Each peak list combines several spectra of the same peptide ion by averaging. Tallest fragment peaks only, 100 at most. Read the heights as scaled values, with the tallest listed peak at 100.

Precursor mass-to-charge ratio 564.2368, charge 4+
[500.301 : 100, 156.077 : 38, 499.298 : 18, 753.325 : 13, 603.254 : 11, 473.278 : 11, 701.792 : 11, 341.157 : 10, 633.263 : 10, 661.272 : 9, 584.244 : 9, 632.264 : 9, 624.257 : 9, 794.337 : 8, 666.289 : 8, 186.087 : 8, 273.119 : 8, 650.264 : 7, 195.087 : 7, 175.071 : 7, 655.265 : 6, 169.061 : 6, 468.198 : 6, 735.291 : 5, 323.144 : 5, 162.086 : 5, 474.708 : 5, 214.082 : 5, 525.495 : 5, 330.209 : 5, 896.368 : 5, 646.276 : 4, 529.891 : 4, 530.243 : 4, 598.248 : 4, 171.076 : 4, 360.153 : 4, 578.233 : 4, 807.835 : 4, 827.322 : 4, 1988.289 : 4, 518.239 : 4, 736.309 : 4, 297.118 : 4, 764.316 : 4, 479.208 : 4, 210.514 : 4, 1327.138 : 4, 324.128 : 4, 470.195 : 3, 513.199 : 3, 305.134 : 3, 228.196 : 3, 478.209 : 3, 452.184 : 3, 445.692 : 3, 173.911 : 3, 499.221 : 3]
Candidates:
#1 SGQSSGYGQHGSSSGHSSTHGQH, probability 0.99
Modified residues: none; Share of listed intensity explained: 44%; Protein match: Hornerin (HRNR, Q86YZ3); Organism: Homo sapiens
Explained peaks: y1 at 156.077, y3 at 341.157, y4 at 478.209, y6 at 666.289, y7 at 753.325, y8^2 at 445.692, y13^2 at 633.263, y14^2 at 701.792, y14^3 at 468.198, y16^2 at 794.337, y16^3 at 529.891, y17^3 at 584.244, y18^3 at 603.254, y19^3 at 632.264, y20^3 at 661.272, b3 at 273.119, b4 at 360.153, y3-H2O at 323.144, y3-NH3 at 324.128, y7-NH3 at 736.309, y13-H2O^2 at 624.257, int SS at 175.071, int GQ at 186.087, int HG at 195.087

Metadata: Organism(s): Homo sapiens. The method of fragmentation was HCD.